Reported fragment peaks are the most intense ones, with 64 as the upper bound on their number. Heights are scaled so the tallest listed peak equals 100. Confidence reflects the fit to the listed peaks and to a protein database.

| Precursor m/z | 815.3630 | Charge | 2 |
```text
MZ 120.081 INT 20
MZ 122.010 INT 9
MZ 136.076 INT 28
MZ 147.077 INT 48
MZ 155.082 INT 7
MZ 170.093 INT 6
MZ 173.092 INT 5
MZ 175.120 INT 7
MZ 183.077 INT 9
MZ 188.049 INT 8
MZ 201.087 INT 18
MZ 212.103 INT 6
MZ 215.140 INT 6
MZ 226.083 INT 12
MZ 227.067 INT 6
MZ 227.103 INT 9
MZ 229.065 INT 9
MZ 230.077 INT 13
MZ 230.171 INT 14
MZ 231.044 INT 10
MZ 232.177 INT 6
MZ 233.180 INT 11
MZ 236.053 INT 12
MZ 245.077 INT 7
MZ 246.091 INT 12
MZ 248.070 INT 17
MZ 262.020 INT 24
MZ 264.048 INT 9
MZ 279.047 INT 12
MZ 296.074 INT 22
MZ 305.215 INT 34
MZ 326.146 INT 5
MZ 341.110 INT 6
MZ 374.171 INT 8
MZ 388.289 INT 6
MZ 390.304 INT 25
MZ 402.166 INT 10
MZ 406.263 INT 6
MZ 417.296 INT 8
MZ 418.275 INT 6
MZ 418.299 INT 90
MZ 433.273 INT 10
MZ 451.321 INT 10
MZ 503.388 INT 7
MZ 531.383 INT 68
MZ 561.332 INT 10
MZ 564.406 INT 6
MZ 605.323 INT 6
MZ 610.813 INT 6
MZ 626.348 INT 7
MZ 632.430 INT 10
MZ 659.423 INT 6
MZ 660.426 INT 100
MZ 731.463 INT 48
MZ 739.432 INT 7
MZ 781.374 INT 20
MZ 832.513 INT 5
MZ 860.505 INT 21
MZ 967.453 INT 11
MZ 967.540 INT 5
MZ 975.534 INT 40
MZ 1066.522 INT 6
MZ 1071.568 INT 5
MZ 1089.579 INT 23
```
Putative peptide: (tmtpro)-LIEAEDNMNC(mmts)Q
ID confidence: 0.99
Modified residues: a TMTpro tag on the N-terminus and methylthio (MMTS) blocking on C10
Molecular formula: C59[13C]7H109N15[15N]2O24S3
Monoisotopic mass: 1628.7169 Da
Share of listed intensity explained: 64%
Bond coverage: 9 of 10
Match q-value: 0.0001
Protein's organism: Homo sapiens
Measured neutral mass: 1628.711 Da
Termini: one end was not made by the enzyme
Fragment matches: 660.43 -> b3 | 418.30 -> b1 | 531.38 -> b2 | 147.08 -> y1 | 731.46 -> b4 | 975.53 -> b6 | 305.22 -> whole tag | 390.30 -> a1 | 1089.58 -> b7 | 296.07 -> y2 | 860.51 -> b5 | 201.09 -> int. EA | 230.08 -> int. DN | 246.09 -> int. NM | 279.05 -> y2-NH3 | 236.05 -> int. NC(mmts)-CO | 632.43 -> a3 | 183.08 -> int. EA-H2O | 264.05 -> int. NC(mmts) | 245.08 -> int. ED | 503.39 -> a2 | 227.07 -> int. ED-H2O | 173.09 -> int. EA-CO | 832.51 -> a5 | 1071.57 -> b7-H2O

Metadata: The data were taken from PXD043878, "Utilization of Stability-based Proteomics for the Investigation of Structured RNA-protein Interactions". Material from Homo sapiens was analysed. Sample details: strain: LNCaP; material: nuclear lysate. Proteolysis was carried out with trypsin. How were the spectra acquired? On Orbitrap Exploris 480, using HCD.